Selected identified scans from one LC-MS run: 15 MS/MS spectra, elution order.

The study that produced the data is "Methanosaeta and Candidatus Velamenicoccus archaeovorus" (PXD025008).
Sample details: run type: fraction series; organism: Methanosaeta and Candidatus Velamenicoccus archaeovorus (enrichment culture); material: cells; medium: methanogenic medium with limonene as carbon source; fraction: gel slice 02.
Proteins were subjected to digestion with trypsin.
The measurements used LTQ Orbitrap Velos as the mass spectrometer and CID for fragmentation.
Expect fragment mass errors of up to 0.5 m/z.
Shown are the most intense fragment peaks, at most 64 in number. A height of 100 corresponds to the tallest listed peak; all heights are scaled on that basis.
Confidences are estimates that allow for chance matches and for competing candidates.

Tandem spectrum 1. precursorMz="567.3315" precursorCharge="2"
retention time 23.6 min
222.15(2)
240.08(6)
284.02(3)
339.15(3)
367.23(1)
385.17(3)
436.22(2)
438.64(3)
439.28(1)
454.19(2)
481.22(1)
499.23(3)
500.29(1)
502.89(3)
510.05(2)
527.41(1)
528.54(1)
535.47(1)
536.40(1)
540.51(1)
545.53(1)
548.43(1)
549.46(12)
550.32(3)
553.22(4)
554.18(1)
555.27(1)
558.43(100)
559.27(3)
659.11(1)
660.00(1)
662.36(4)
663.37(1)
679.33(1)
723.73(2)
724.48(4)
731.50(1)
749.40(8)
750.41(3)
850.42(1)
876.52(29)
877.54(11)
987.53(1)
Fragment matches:
ion	m/z
y5	553.22
y8	876.52
y8(2+)	438.64
y9(2+)	502.89
b2-H2O	240.08
p-H2O(2+)	558.43
y5 M+1	554.18
y8 M+1	877.54
Top hit: EKPLIYAATK
Confidence: 90%
Other possibilities: none close
Calculated mass: 1132.6492 Da
Neutral mass: 1132.648 Da

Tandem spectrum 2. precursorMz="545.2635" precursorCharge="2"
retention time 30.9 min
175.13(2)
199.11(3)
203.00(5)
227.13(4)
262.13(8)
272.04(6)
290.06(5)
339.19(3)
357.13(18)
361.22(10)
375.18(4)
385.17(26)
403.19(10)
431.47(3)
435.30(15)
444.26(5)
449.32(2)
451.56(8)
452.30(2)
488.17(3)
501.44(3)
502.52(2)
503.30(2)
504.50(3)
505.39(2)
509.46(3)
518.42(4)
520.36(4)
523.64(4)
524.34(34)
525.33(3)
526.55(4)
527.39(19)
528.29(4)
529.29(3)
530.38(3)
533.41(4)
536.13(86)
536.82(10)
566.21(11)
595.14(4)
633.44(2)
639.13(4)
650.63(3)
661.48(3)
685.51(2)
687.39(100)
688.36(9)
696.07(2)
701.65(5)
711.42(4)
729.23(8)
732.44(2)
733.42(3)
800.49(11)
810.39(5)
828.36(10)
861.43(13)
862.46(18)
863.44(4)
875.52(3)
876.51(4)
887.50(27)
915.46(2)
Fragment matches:
ion	m/z
y3	361.22
y4	524.34
y5	687.39
y6	800.49
y7	887.50
y7(2+)	444.26
b2	203.00
b3	290.06
b4	403.19
b5	566.21
b6	729.23
b7	828.36
b8	915.46
y7-H2O(2+)	435.30
b3-H2O	272.04
b4-H2O	385.17
b7-H2O	810.39
a4	375.18
y2 or a3	262.13
p-H2O(2+)	536.13
y4 M+1	525.33
y5 M+1	688.36
Top hit: SDSIYYVSR
Confidence: 99%
Other possibilities: none close
Calculated mass: 1088.5138 Da
Neutral mass: 1088.512 Da

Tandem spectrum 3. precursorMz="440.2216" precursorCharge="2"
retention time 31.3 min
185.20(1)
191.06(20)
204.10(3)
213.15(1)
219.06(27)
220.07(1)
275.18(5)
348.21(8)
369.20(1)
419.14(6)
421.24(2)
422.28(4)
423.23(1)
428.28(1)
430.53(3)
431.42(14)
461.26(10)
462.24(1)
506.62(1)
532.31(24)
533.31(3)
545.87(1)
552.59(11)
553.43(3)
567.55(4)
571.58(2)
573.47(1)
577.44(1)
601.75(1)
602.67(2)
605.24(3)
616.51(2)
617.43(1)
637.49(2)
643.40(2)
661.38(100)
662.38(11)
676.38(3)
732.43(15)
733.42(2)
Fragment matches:
ion	m/z
y2	204.10
y3	275.18
y4	461.26
y5	532.31
y6	661.38
y7	732.43
b2	219.06
b3	348.21
b4	419.14
b5	605.24
b6	676.38
y6-H2O	643.40
a2	191.06
p-H2O(2+)	431.42
y4 M+1	462.24
y5 M+1	533.31
y6 M+1	662.38
Top hit: FAEAWAGK
Confidence: 99%
Other possibilities: none close
Calculated mass: 878.4287 Da
Neutral mass: 878.429 Da

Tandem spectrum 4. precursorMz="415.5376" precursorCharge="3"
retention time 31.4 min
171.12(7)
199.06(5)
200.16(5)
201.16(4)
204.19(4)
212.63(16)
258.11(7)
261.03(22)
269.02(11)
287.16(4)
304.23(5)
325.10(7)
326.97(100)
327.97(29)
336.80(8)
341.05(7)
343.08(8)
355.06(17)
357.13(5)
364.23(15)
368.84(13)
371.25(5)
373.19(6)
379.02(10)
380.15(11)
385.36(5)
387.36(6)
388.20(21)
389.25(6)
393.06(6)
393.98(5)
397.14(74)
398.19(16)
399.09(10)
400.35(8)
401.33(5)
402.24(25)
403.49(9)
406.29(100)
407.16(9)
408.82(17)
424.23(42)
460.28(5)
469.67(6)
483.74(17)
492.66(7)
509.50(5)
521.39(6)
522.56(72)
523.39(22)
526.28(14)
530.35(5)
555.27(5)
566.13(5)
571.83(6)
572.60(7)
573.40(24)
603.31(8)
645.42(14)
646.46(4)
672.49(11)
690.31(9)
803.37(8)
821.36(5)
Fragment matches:
ion	m/z
y2	204.19
y3	261.03
y4	424.23
y4(2+)	212.63
y5	555.27
y7(2+)	364.23
b6	690.31
b7	821.36
b9(2+)	521.39
y4-H2O	406.29
b2-H2O	258.11
b3-H2O	371.25
b6-H2O(2+)	336.80
b7-H2O(2+)	402.24
b8-H2O(2+)	483.74
y4-H2O M+1	407.16
Top hit: KFIEDGMYGGK
Confidence: 99%
Other possibilities: none close
Calculated mass: 1243.5907 Da
Neutral mass: 1243.591 Da

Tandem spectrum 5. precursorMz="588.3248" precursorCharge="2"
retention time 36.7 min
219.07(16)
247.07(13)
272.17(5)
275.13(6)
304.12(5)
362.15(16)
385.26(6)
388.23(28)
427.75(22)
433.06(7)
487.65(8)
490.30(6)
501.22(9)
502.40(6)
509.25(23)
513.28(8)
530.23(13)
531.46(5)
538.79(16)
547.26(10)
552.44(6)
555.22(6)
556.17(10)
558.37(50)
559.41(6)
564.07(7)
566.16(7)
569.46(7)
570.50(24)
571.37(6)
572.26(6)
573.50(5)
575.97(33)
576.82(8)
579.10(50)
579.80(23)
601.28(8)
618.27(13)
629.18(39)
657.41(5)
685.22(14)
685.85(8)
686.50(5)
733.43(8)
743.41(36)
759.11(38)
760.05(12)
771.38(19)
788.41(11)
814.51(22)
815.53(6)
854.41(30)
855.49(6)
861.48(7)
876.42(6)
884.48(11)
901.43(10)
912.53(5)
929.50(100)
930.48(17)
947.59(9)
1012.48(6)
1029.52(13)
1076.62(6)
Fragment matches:
ion	m/z
y2	275.13
y3	388.23
y4	501.22
y5	558.37
y7	743.41
y8	814.51
y9	929.50
y10	1076.62
y10(2+)	538.79
b2	247.07
b3	362.15
b4	433.06
b5	547.26
b6	618.27
b8	788.41
b9	901.43
b10	1029.52
y9-NH3	912.53
b5-NH3	530.23
b6-NH3	601.28
b7-H2O	657.41
b8-NH3	771.38
b9-NH3	884.48
b10-NH3	1012.48
a2	219.07
p-H2O(2+)	579.10
y5 M+1	559.41
y8 M+1	815.53
y9 M+1	930.48
Top hit: VFDANAGIIQK
Confidence: 99%
Other possibilities: none close
Calculated mass: 1174.6346 Da
Neutral mass: 1174.635 Da

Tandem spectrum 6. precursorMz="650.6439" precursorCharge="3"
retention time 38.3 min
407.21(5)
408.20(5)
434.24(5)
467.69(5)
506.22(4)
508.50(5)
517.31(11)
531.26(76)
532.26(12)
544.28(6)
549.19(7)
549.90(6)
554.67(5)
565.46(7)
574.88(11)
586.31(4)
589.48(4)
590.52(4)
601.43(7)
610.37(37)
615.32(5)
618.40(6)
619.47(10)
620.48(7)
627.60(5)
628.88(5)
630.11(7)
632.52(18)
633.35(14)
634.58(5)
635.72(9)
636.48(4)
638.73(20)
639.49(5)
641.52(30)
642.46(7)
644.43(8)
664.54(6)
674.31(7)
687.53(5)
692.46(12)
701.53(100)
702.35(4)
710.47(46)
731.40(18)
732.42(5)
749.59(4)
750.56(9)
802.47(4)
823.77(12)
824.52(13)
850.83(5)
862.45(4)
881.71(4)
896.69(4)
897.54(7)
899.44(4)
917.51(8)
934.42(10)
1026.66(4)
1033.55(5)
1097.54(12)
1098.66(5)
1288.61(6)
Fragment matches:
ion	m/z
y4	434.24
y5	531.26
y6	644.43
y7	731.40
y8	802.47
y9	917.51
y12(2+)	638.73
y17(2+)	897.54
b6	674.31
b8	934.42
b9	1033.55
b9(2+)	517.31
b10(2+)	574.88
b11(2+)	610.37
b13(2+)	710.47
y9-H2O	899.44
b12-H2O	1288.61
b13-H2O(2+)	701.53
y5 M+1	532.26
y7 M+1	732.42
Top hit: RVDESSPYVDASLPDGSR
Confidence: 99%
Other possibilities: none close
Calculated mass: 1948.9126 Da
Neutral mass: 1948.910 Da

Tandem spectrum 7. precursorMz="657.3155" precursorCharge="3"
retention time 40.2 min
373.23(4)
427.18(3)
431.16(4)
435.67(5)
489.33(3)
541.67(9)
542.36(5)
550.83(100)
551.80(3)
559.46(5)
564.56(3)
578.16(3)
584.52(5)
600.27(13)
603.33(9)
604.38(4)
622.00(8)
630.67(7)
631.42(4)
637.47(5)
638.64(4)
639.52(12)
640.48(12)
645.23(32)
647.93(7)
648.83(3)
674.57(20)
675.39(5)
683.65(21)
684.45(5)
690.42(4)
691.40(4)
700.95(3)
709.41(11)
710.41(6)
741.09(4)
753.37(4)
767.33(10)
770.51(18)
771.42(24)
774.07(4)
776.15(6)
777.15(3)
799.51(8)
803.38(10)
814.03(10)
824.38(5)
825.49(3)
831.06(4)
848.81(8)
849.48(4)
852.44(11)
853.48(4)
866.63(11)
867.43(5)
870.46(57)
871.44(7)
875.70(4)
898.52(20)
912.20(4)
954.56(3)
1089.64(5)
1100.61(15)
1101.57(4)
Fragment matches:
ion	m/z
y3	373.23
y5	559.46
y6	674.57
y7	803.38
y10	1100.61
y10(2+)	550.83
y11(2+)	600.27
y14(2+)	770.51
y15(2+)	814.03
b7	771.42
b16(2+)	848.81
b17(2+)	898.52
b7-H2O	753.37
b8-H2O	852.44
b8 or y16(2+)	870.46
y6 M+1	675.39
y10 M+1	1101.57
Top hit: TELSPDQVPAEEDGEVVR
Confidence: 90%
Other possibilities: none close
Calculated mass: 1968.9276 Da
Neutral mass: 1968.925 Da

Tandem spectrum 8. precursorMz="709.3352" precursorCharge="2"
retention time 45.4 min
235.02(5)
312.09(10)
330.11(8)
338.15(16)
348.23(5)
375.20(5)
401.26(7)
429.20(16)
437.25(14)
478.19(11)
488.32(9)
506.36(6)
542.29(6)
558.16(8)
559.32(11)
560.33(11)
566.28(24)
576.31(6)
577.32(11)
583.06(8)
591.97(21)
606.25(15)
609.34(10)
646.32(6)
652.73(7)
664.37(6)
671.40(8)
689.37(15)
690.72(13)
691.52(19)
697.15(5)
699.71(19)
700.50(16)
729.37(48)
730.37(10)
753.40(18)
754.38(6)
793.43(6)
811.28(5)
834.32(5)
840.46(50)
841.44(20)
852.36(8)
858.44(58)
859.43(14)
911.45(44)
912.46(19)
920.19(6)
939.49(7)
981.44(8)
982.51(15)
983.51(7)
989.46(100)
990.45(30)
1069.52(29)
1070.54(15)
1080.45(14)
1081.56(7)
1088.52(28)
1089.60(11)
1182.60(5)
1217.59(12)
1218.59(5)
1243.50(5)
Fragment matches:
ion	m/z
y2	338.15
y3	437.25
y4	566.28
y5	729.37
y6	858.44
y7	989.46
y8	1088.52
y9	1217.59
y9(2+)	609.34
y10(2+)	652.73
b3	330.11
b4	429.20
b5	560.33
b6	689.37
b7	852.36
b8	981.44
b9	1080.45
b10	1243.50
b3-H2O	312.09
b5-H2O	542.29
b6-H2O	671.40
b7-H2O	834.32
a4	401.26
y5 M+1	730.37
y6 M+1	859.43
y7 M+1	990.45
b9 M+1	1081.56
y8 M+1	1089.60
y9 M+1	1218.59
Top hit: LSEVMEYEVYR
Confidence: 99%
Other possibilities: none close
Calculated mass: 1416.6595 Da
Neutral mass: 1416.656 Da

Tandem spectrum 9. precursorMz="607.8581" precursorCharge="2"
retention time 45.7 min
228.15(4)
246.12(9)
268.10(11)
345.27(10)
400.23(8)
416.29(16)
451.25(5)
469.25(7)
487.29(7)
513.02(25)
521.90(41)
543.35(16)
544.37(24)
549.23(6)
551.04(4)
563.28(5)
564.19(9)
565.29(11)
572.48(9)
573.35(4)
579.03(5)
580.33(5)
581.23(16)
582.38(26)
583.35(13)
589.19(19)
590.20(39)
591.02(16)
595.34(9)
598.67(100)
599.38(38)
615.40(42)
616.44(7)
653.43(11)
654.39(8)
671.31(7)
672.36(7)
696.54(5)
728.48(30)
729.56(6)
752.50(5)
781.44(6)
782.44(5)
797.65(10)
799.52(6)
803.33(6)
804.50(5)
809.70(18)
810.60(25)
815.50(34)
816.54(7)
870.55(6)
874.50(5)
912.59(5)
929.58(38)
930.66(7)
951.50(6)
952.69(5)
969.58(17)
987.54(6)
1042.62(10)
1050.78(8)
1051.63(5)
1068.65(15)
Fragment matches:
ion	m/z
y2	246.12
y3	345.27
y4	416.29
y5	544.37
y6	615.40
y7	728.48
y8	815.50
y9	929.58
y10	1042.62
y10(2+)	521.90
y11(2+)	572.48
b4	400.23
b5	487.29
b7	671.31
b8	799.52
b9	870.55
b10	969.58
b11	1068.65
y2-H2O	228.15
y9-NH3	912.59
y10-H2O(2+)	513.02
b3-H2O	268.10
b5-H2O	469.25
b6-H2O	582.38
b7-H2O	653.43
b8-H2O	781.44
b10-H2O	951.50
p-H2O(2+)	598.67
y6 M+1	616.44
y7 M+1	729.56
y8 M+1	816.54
y9 M+1	930.66
b10-H2O M+1	952.69
Top hit: ATLNSLAQAVVK
Confidence: 99%
Other possibilities: none close
Calculated mass: 1213.7030 Da
Neutral mass: 1213.702 Da

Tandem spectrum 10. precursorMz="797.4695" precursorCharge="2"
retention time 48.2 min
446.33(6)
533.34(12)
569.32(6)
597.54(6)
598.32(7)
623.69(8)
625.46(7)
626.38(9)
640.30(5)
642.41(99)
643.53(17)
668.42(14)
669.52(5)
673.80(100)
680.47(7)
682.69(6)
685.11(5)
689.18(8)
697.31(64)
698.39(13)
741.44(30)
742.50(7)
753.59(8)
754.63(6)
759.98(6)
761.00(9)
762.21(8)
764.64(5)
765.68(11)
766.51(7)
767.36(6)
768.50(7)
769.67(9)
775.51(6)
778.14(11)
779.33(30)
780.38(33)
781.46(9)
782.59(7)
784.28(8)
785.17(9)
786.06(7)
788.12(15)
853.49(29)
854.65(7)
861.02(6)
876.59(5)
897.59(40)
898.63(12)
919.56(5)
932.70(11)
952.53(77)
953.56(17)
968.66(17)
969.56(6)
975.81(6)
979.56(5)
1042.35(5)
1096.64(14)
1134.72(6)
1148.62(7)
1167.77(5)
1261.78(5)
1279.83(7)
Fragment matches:
ion	m/z
y4	446.33
y6	642.41
y7	741.44
y9	897.59
y10	968.66
y11	1096.64
y12	1167.77
b6	626.38
b7	697.31
b9	853.49
b10	952.53
b12	1148.62
b13	1261.78
y6-NH3	625.46
b7-NH3	680.47
a6	598.32
a8	768.50
y6 M+1	643.53
b7 M+1	698.39
y7 M+1	742.50
b9 M+1	854.65
y9 M+1	898.63
b10 M+1	953.56
y10 M+1	969.56
Top hit: VVVEAQAVGVPVIASR
Confidence: 99%
Other possibilities: none close
Calculated mass: 1592.9250 Da
Neutral mass: 1592.924 Da

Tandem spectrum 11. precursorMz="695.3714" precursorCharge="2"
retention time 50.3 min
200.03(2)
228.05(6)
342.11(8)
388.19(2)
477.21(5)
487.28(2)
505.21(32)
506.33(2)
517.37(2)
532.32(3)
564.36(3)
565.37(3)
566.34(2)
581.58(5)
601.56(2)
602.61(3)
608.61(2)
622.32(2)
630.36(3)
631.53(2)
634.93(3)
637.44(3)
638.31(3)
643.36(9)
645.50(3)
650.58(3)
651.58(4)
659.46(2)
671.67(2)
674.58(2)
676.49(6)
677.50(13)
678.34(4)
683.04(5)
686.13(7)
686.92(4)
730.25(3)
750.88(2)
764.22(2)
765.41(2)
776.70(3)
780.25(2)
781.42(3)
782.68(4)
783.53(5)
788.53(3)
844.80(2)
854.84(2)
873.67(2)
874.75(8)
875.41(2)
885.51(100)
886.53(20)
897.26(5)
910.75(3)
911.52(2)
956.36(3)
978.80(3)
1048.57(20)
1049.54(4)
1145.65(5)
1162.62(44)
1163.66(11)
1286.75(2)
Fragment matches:
ion	m/z
y4	388.19
y5	517.37
y6	630.36
y8	788.53
y9	885.51
y10	1048.57
y11	1162.62
y12(2+)	638.31
b2	228.05
b3	342.11
b4	505.21
y11-NH3	1145.65
b4-H2O	487.28
a2	200.03
a4	477.21
b4 M+1	506.33
y9 M+1	886.53
y10 M+1	1049.54
y11 M+1	1163.66
Top hit: NINYPSALEGALK
Confidence: 99%
Other possibilities: none close
Calculated mass: 1388.7300 Da
Neutral mass: 1388.728 Da

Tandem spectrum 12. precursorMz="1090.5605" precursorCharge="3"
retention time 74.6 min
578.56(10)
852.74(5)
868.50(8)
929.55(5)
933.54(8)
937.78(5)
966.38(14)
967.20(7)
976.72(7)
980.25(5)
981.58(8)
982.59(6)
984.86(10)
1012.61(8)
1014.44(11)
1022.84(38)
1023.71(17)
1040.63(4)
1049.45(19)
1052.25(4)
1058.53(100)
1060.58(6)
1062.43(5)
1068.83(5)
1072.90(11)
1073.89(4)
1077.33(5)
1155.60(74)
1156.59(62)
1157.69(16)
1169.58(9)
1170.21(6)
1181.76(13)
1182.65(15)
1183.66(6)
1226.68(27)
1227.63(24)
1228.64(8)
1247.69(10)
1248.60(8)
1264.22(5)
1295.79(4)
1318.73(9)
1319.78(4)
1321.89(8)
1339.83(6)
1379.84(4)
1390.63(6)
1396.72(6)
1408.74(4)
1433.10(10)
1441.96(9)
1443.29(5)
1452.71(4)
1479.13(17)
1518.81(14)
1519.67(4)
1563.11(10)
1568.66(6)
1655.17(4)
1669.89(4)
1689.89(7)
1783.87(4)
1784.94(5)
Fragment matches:
ion	m/z
y8	929.55
y9	1058.53
y10	1155.60
y10(2+)	578.56
y11	1226.68
y12	1339.83
y18(2+)	976.72
y22(2+)	1169.58
b9	933.54
b12	1247.69
b13	1318.73
b15	1518.81
b19(2+)	966.38
b20(2+)	1022.84
y9-H2O	1040.63
y10 M+1	1156.59
y11 M+1	1227.63
b12 M+1	1248.60
b13 M+1	1319.78
b15 M+1	1519.67
Top hit: NLSPGTYSISQVAAEGINQIAPEGPWTVELK
Confidence: 90%
Other possibilities: none close
Calculated mass: 3268.6616 Da
Neutral mass: 3268.660 Da

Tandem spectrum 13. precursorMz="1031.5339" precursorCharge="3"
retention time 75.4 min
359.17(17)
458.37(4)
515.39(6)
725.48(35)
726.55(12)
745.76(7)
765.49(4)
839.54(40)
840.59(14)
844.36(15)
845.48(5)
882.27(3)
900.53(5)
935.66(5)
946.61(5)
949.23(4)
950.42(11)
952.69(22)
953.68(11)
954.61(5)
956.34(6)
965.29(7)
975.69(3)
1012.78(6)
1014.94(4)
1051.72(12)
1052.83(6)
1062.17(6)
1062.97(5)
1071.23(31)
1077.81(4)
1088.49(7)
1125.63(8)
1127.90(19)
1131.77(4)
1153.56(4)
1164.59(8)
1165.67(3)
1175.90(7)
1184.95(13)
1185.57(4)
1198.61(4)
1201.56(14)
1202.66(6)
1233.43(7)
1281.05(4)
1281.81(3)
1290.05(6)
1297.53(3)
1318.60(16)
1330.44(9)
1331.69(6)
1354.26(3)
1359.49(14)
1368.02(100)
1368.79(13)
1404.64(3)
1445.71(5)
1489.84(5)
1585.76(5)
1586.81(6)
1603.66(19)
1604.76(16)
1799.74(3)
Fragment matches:
ion	m/z
y3	359.17
y4	458.37
y5	515.39
y7	725.48
y8	839.54
y9	952.69
y10	1051.72
y11	1164.59
y14	1489.84
y14(2+)	745.76
y17(2+)	882.27
y18(2+)	946.61
y22(2+)	1198.61
b7	844.36
b9	1088.49
b10	1201.56
b11	1330.44
b12	1445.71
b14	1603.66
b16	1799.74
b16(2+)	900.53
b19(2+)	1071.23
b20(2+)	1127.90
b21(2+)	1184.95
b24(2+)	1318.60
b25(2+)	1368.02
b14-H2O	1585.76
b19-H2O(2+)	1062.17
y7 M+1	726.55
y8 M+1	840.59
b7 M+1	845.48
y9 M+1	953.68
y10 M+1	1052.83
y11 M+1	1165.67
b10 M+1	1202.66
b14 M+1	1604.76
Top hit: ILPEEDM[Oxidation]PFLEDGTPVELVLNPLGVPSR
Confidence: 99%
Other possibilities: none close
Calculated mass: 3091.5788 Da
Neutral mass: 3091.580 Da

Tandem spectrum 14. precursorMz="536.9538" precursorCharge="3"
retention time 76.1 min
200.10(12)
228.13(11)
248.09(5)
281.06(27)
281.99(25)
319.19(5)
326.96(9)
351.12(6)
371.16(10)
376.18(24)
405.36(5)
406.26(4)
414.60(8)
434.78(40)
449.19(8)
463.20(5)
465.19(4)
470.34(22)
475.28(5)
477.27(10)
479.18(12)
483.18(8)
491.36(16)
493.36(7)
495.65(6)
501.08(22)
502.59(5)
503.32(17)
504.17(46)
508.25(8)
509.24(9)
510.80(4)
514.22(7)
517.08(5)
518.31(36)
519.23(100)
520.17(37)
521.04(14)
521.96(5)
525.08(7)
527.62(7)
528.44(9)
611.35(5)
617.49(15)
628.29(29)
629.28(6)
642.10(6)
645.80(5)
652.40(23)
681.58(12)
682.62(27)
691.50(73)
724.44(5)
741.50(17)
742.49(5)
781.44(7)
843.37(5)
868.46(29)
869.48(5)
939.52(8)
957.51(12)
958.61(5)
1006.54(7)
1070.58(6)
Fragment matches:
ion	m/z
y2	248.09
y3	319.19
y4	376.18
y6	652.40
y6(2+)	326.96
y7	781.44
y8	868.46
y8(2+)	434.78
y9(2+)	491.36
y13(2+)	691.50
b2	228.13
b6	628.29
b7	741.50
b7(2+)	371.16
b8(2+)	414.60
b9	957.51
b9(2+)	479.18
b10	1070.58
b11(2+)	617.49
b12(2+)	645.80
b13(2+)	681.58
y13-H2O(2+)	682.62
b6-NH3	611.35
b7-NH3	724.44
b9-H2O	939.52
b9-H2O(2+)	470.34
a2	200.10
b6 M+1	629.28
b7 M+1	742.49
y8 M+1	869.48
b9 M+1	958.61
Top hit: NIVSDVISELYGATK
Confidence: 99%
Other possibilities: none close
Calculated mass: 1607.8407 Da
Neutral mass: 1607.840 Da

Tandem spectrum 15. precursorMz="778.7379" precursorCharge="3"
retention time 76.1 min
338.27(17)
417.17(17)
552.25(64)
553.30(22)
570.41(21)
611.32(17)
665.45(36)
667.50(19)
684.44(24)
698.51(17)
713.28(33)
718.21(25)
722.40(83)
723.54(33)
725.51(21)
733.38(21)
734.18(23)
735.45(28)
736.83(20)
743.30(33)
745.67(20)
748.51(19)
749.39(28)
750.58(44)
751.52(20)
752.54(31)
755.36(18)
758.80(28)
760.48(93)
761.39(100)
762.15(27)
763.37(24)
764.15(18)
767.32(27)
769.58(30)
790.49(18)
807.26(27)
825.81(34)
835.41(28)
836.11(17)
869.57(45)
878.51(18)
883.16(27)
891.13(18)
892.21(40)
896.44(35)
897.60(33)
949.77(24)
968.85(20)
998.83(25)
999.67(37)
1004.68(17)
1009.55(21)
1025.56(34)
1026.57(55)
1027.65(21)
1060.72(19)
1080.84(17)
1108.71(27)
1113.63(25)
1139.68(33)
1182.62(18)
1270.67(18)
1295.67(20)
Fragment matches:
ion	m/z
y2	338.27
y4	552.25
y5	665.45
y6	722.40
y7	869.57
y9	1113.63
y14(2+)	825.81
b6	570.41
b7	684.44
b10	1009.55
b11	1108.71
b14(2+)	733.38
b15(2+)	807.26
b16(2+)	835.41
b17(2+)	892.21
b18(2+)	949.77
b20(2+)	1080.84
y15(2+) or b17-H2O(2+)	883.16
y4 M+1	553.30
y6 M+1	723.54
Top hit: SLGNVVNPLDVIDEFGIDVYR
Confidence: 99%
Other possibilities: none close
Calculated mass: 2333.1903 Da
Neutral mass: 2333.192 Da